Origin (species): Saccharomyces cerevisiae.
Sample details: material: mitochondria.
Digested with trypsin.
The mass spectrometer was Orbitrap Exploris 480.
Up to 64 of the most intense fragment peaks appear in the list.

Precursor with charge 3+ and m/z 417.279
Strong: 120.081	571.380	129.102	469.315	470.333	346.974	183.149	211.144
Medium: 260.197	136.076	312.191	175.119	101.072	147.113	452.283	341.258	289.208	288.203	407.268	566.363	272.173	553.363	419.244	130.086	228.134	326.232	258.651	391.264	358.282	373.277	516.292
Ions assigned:
| m/z | ion |
|---|---|
| 147.113 | y1 +K |
| 260.197 | y2 +I |
| 373.277 | y3 +I |
| 470.333 | y4 +P |
| 571.380 | y5 +T |
| 391.264 | y7²⁺ +PI |
| 341.258 | b3 +KLV |
| 469.315 | b4 +Q |
| 566.363 | b5 +P |
| 129.102 | y1-H2O |
| 130.086 | y1-NH3 |
| 553.363 | y5-H2O |
| 452.283 | b4-NH3 |
| 312.191 | PIT internal |
| 101.072 | imm Q |
What it could be:
#1 KLVQPITPIIK [very strong, 99%]
PTMs: none
Molecular formula: C60H108N14O14
Calculated monoisotopic mass: 1248.8169 Da
Share of listed intensity explained: 54%
Cleavages seen: 8 of 10
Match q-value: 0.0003
Residues the ladder does not order: K1-V3